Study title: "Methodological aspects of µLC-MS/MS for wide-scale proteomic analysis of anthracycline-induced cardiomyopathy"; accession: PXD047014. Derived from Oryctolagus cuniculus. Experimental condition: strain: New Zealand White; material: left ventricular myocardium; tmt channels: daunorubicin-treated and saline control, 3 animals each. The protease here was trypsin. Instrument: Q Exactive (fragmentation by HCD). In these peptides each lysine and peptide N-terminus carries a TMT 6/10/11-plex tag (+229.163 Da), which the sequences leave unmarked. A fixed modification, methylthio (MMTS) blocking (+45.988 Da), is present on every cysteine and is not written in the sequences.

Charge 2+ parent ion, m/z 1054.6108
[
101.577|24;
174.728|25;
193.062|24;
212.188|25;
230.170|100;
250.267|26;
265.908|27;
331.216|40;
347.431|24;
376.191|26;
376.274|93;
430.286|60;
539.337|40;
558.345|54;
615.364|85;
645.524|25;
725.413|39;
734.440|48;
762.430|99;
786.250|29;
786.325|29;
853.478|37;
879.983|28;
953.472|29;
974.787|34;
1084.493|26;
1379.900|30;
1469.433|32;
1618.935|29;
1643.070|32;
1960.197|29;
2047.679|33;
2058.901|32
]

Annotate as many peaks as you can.
376.274	y1 +K
539.337	y2 +Y
725.413	y3 +W
853.478	y4 +Q
331.216	b1 +T
430.286	b2 +V
558.345	b3 +Q
615.364	b4 +G
762.430	b5 +F
734.440	a5
230.170	tag ion

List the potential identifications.
1. TVQGFPTPVVQWYK, fairly high

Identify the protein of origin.
Myomesin 2 (MYOM2, G1T4T6), residues 181 to 194.

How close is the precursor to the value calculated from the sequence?
The m/z should be 1054.6009 in theory, so the error is +9.4 ppm.